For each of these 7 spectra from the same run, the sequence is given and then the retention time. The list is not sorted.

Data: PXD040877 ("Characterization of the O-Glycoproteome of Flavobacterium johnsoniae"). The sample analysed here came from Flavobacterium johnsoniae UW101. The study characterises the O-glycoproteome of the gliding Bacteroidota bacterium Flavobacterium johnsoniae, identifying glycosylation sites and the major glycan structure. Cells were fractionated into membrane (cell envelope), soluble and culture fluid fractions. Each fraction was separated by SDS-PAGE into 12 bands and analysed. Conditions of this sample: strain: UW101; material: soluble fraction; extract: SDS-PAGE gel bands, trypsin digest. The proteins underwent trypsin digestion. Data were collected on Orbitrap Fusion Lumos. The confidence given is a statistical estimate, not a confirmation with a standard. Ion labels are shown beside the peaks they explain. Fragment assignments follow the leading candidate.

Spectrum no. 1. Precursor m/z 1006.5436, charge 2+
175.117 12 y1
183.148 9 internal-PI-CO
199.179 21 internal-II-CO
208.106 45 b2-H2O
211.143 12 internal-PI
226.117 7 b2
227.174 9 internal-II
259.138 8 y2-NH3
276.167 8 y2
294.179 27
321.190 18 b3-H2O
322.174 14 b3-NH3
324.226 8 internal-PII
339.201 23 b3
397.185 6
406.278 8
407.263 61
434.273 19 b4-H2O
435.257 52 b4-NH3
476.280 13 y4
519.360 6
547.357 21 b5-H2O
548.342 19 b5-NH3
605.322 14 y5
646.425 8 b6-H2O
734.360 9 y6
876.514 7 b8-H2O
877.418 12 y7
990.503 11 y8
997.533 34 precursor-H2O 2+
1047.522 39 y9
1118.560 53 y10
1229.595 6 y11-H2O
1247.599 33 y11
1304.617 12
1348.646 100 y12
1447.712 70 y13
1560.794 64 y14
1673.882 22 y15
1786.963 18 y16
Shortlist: {"QPIILVTEAGLE(me)EETVTR": "fairly confident, 85%"}
tR = 41.7 min

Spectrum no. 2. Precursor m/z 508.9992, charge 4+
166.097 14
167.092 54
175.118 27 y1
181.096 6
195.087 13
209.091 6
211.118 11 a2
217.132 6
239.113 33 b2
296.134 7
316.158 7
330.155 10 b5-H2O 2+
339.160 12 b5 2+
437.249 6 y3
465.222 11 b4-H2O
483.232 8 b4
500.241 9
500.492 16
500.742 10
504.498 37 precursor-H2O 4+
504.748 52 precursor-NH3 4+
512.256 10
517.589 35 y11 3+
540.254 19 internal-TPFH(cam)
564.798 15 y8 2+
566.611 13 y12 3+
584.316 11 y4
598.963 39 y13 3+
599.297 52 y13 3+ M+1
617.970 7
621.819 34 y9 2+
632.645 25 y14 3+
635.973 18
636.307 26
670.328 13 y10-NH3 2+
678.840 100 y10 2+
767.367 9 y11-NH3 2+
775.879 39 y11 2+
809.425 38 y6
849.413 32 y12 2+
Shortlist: {"HTPFH(cam)NNYRPQFYVR": "fairly confident, 90%"}
tR = 25.2 min

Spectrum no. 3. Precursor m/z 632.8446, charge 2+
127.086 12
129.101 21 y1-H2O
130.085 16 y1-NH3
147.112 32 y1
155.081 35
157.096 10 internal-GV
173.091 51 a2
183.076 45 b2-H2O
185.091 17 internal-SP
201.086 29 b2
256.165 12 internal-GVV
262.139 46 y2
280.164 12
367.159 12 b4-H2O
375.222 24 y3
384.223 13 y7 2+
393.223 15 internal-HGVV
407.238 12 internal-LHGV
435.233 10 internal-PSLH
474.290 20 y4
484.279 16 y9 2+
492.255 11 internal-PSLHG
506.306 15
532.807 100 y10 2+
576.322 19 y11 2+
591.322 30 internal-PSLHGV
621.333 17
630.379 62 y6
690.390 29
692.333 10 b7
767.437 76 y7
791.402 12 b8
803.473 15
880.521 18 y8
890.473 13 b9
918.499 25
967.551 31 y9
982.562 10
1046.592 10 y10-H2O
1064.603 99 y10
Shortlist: {"(ac)-ASPSLHGVVLDK": "fairly confident, 90%"}
tR = 28.2 min

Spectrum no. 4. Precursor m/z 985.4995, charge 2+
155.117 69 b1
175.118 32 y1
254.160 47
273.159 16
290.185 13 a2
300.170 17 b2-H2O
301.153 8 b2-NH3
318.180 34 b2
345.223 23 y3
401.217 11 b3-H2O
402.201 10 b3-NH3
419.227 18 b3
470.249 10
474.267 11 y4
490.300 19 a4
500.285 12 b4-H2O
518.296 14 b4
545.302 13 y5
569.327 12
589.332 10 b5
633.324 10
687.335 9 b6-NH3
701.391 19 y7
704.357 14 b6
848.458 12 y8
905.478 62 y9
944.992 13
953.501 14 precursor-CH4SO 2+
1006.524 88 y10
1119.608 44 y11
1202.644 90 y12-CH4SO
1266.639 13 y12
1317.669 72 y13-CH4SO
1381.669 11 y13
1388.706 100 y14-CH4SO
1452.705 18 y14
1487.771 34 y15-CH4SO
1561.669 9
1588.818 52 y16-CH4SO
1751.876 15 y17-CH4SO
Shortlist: {"(+26)-KYTVADM(ox)ITGFGVAEAVR": "fairly confident, 90%"}
tR = 38.9 min

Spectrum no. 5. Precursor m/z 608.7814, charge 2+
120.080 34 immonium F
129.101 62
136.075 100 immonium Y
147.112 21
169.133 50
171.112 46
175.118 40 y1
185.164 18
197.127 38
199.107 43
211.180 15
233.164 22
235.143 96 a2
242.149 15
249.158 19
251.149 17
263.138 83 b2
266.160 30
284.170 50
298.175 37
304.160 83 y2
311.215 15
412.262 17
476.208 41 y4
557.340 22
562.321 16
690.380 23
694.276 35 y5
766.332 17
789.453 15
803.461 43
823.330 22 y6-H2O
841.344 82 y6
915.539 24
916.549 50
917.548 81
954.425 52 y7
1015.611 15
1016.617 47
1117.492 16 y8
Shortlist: {"VYIFW(diox)GDER": "fairly confident, 90%"}
tR = 32.6 min

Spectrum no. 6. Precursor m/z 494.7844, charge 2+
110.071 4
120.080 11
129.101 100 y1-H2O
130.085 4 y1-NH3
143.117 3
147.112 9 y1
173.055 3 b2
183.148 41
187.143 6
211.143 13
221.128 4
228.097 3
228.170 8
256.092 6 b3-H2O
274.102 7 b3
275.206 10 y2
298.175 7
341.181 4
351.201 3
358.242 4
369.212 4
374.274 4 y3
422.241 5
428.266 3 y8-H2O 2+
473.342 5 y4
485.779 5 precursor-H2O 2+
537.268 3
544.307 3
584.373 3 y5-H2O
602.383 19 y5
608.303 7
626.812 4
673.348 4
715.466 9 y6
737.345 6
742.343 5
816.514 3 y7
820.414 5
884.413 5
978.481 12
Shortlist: {"N(deam)GTIEVVKK": "confident, 98%"}
tR = 22.8 min

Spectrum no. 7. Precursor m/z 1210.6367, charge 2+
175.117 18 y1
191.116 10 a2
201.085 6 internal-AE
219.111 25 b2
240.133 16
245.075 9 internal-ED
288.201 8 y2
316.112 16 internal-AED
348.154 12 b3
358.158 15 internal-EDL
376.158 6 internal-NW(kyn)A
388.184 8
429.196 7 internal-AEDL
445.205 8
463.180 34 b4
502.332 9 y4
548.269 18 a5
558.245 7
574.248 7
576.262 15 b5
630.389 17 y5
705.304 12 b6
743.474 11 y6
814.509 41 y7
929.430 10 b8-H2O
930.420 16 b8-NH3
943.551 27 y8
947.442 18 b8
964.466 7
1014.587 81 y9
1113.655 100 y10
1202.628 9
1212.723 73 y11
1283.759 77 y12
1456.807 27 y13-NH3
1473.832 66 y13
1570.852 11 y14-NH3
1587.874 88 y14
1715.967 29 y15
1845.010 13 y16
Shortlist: {"FAEDLEKNW(kyn)AVVAEAIQTILR": "fairly confident, 90%"}
tR = 54.3 min